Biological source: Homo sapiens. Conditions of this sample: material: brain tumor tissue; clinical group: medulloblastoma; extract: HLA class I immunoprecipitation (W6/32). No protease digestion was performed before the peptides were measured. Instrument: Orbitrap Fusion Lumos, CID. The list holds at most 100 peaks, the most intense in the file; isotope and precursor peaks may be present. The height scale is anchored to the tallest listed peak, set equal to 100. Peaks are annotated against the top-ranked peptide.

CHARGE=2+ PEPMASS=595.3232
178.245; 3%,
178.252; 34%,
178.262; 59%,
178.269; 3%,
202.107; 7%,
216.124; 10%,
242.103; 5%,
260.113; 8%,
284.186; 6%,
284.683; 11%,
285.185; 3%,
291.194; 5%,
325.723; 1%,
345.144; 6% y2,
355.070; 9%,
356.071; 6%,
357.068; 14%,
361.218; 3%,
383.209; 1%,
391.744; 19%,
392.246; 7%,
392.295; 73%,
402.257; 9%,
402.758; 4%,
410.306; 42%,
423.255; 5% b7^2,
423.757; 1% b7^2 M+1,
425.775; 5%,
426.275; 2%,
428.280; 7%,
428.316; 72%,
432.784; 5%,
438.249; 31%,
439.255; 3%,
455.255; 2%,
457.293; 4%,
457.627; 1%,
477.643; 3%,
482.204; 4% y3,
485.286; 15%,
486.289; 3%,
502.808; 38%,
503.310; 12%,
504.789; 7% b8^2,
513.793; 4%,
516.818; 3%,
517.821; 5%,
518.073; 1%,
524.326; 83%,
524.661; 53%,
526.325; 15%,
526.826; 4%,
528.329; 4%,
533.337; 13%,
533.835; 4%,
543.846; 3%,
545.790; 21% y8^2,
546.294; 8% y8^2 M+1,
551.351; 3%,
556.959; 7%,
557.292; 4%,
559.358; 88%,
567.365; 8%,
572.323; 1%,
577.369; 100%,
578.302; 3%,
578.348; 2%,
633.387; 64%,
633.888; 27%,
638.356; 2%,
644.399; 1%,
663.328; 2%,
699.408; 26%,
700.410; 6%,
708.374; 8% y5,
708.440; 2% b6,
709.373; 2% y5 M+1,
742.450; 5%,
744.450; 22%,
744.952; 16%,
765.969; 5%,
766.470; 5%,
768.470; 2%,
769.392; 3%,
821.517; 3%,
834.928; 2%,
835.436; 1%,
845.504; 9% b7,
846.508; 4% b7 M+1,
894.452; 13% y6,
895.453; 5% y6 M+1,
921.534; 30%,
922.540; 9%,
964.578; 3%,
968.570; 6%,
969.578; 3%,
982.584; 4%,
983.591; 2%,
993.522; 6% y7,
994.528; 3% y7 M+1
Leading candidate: VPVWIIHYY, probability 90%
Modified residues: none; Calculated mass: 1188.6332 Da; Precursor error: -1.1 ppm; Intensity explained: 8%; Source protein: NADH dehydrogenase [ubiquinone] 1 beta subcomplex subunit 6 (NDUFB6, O95139); Organism: Homo sapiens; Observed mass: 1188.632 Da